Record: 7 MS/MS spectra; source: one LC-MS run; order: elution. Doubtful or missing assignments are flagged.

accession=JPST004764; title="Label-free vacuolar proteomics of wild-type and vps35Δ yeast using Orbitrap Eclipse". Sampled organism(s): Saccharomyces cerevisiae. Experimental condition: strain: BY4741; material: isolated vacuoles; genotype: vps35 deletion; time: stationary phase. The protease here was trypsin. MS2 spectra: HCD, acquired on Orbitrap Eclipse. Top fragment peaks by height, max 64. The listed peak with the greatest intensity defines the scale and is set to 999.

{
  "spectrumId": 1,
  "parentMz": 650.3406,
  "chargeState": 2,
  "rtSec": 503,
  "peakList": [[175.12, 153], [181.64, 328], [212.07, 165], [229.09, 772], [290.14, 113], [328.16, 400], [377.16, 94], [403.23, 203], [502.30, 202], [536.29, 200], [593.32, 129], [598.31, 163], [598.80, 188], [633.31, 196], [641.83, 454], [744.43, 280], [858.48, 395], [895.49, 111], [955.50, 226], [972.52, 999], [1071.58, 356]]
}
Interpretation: NNVNNGK[Carbamidomethyl]VLDR (prob. 0.75)
Fragment ions: y1 (175.12), y2 (290.14), y3 (403.23), y4 (502.30), y6 (744.43), y7 (858.48), y8 (972.52), y9 (1071.58), y9++ (536.29), y10++ (593.32), b2 (229.09), b3 (328.16), y8-NH3 (955.50), b2-NH3 (212.07), parent-NH3++ (641.83)

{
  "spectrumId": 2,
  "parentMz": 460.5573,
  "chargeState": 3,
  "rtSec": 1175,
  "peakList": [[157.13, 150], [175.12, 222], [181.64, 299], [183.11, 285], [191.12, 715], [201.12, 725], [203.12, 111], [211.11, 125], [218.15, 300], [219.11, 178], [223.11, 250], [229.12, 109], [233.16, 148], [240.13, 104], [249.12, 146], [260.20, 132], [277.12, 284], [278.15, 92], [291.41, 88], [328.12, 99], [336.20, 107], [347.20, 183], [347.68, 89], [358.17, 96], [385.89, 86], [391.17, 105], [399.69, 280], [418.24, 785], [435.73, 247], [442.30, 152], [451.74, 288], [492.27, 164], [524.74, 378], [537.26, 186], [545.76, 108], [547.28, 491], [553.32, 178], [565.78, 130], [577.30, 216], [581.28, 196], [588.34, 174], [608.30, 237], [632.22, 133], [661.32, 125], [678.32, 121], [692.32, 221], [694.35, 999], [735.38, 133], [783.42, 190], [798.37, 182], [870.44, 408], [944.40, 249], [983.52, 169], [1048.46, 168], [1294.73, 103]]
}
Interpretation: AFISYHDEAQKA (prob. 0.75)
Fragment ions: y2 (218.15), y6 (661.32), y7 (798.37), y7++ (399.69), y9 (1048.46), y9++ (524.74), y10++ (581.28), b2 (219.11), y2-NH3 (201.12), y7-NH3++ (391.17), y8-NH3 (944.40), a2 (191.12)

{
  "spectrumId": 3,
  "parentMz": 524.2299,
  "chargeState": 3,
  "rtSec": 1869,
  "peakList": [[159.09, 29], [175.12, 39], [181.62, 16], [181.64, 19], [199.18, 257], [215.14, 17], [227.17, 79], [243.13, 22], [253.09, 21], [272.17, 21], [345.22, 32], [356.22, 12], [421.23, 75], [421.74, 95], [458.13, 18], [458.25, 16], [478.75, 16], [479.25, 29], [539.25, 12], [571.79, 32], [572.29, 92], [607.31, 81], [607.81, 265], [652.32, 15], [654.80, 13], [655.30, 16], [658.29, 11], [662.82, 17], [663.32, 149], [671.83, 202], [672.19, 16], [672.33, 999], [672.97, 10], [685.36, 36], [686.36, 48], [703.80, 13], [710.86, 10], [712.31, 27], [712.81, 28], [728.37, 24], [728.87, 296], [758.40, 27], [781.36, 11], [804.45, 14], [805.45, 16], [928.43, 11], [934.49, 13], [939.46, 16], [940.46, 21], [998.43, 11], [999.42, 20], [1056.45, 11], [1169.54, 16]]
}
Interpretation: FDNEHFELYNDK (prob. 0.90)
PTMs: none; Chemical formula: C71H95N17O24; Theoretical neutral mass: 1569.6736 Da; Intensity explained: 4%; Protein: Vacuolar transporter chaperone complex subunit 2 (VTC2, P43585); Position in protein: 283-294; Order not fixed by the main ion series: N3-H5, Y9-K12
Fragment ions: y4 (539.25), y5 (652.32), y6 (781.36), y7 (928.43), y10++ (654.80), y11++ (712.31), b11-H2O++ (703.80), y10++ 13C (655.30), y11++ 13C (712.81)

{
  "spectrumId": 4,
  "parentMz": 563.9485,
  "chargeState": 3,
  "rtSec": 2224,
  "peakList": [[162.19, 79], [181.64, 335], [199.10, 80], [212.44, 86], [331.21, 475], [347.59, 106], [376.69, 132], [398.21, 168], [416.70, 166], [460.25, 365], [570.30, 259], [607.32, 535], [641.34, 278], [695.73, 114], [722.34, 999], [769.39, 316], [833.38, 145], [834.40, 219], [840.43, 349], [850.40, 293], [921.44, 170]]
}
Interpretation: ATFHLAQAQDFEGVR (prob. 0.99)
PTMs: none; Chemical formula: C75H112N22O23; Theoretical neutral mass: 1688.8271 Da; Intensity explained: 79%; Protein: V-type proton ATPase subunit d (VMA6, P32366); Position in protein: 252-266; Order not fixed by the main ion series: A1-L5, G13-R15
Fragment ions: y3 (331.21), y4 (460.25), y5 (607.32), y6 (722.34), y7 (850.40), y8 (921.44), b5 (570.30), b6 (641.34), b7 (769.39), b8 (840.43), y7-NH3 (833.38), y7-H2O++ (416.70), b7-NH3++ (376.69)

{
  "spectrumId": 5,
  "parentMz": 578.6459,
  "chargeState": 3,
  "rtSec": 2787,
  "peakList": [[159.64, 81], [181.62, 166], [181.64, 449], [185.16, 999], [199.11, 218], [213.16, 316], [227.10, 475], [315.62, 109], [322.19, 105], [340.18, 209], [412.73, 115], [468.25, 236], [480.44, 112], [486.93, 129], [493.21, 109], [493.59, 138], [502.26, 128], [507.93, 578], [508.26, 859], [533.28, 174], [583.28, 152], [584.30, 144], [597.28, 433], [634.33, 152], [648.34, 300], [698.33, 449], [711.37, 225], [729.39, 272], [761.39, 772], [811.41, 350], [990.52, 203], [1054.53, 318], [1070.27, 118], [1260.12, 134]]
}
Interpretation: VLPELQGK[Carboxymethyl]LTGM[Oxidation]AFR (prob. 0.75)
Fragment ions: y2 (322.19), y5 (597.28), y6 (698.33), y7 (811.41), y9 (1054.53), y11++ (648.34), y13++ (761.39), y13+++ (507.93), b2 (213.16), y6-CH4SO (634.33), y10-NH3++ (583.28), y13-CH4SO++ (729.39), a2 (185.16), int PE-CO (199.11), int PE (227.10), int LPE (340.18), int PELQ (468.25), int PELQGK[Carboxymethyl] (711.37), y13+++ 13C (508.26)

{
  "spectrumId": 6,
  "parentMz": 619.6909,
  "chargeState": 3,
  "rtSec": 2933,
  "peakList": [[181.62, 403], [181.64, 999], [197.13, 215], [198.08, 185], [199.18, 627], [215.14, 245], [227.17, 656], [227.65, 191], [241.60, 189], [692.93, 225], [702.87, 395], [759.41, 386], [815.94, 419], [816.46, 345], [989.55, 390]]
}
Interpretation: ILLIGDSGVGK[Carbamidomethyl]SC[Carbamidomethyl]LLVR (prob. 0.35)
Fragment ions: y8 (989.55), y13++ (702.87), y14++ (759.41), y15++ (815.94), b2 (227.17), a2 (199.18)

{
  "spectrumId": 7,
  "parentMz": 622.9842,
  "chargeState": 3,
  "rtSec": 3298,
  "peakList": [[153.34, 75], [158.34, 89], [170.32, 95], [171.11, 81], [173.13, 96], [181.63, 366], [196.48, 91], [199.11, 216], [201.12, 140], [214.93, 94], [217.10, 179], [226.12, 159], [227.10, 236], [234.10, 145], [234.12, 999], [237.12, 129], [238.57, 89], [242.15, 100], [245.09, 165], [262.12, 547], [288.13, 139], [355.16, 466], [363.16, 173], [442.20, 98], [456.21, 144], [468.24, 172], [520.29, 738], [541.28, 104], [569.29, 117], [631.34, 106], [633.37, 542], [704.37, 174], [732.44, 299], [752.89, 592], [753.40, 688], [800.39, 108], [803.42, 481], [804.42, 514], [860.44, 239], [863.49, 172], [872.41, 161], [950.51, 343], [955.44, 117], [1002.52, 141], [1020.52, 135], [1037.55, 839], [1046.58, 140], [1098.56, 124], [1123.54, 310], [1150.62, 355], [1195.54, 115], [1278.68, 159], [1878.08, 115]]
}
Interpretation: NFTPEQISSMVLGK[Carbamidomethyl]MK (prob. 0.45) or NFTPEQISSMVLGKMK[Carbamidomethyl] (prob. 0.15) or NFTPEQISSMVLGKM[Carbamidomethyl]K (prob. 0.10)
The fragments leave the site open.
Fragment ions, taking the likeliest candidate: y4 (520.29), y5 (633.37), y6 (732.44), y7 (863.49), y8 (950.51), y9 (1037.55), y10 (1150.62), y11 (1278.68), y12++ (704.37), y13++ (752.89), y14++ (803.42), b2 (262.12), b3 (363.16), y9-NH3 (1020.52), y11-NH3++ (631.34), b2-NH3 (245.09), b4-H2O (442.20), a2 (234.12), int LG (171.11), int IS-CO (173.13), int TP (199.11), int IS (201.12), int PE (227.10), int QI (242.15), int PEQ (355.16), int TPEQ (456.21), int PEQI (468.24), y13++ 13C (753.40)